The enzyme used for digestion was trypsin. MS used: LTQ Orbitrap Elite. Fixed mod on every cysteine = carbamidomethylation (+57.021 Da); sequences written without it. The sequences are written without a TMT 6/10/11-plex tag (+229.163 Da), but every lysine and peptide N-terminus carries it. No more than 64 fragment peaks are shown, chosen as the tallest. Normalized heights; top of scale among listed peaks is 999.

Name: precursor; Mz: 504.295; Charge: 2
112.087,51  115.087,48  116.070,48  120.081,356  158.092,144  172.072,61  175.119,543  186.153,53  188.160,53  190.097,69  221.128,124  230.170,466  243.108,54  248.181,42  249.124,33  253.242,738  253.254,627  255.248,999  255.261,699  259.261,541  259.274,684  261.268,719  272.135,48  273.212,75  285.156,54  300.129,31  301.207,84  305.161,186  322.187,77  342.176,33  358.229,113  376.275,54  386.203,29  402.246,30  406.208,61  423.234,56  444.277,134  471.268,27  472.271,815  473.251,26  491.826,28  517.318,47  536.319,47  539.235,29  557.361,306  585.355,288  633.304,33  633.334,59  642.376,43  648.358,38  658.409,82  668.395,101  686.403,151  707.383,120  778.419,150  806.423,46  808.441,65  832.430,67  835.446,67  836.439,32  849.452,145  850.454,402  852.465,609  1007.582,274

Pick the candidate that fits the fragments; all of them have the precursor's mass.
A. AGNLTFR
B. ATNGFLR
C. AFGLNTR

Answer: A (AGNLTFR). Number of matched b and y ions: 10 for A, 3 for B and 3 for C.

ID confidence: very strong
What each peak is: 175.12 -> y1 | 322.19 -> y2 | 423.23 -> y3 | 536.32 -> y4 | 707.38 -> y6 | 301.21 -> b1 | 358.23 -> b2 | 472.27 -> b3 | 585.36 -> b4 | 686.40 -> b5 | 158.09 -> y1-17 | 305.16 -> y2-17 | 406.21 -> y3-17 | 633.33 -> y5-17 | 668.40 -> b5-18 | 273.21 -> a1 | 444.28 -> a3 | 557.36 -> a4 | 658.41 -> a5 | 1007.58 -> precursor | 285.16 -> GNL internal | 386.20 -> GNLT internal | 112.09 -> imm. R-17 | 120.08 -> imm. F | 230.17 -> intact tag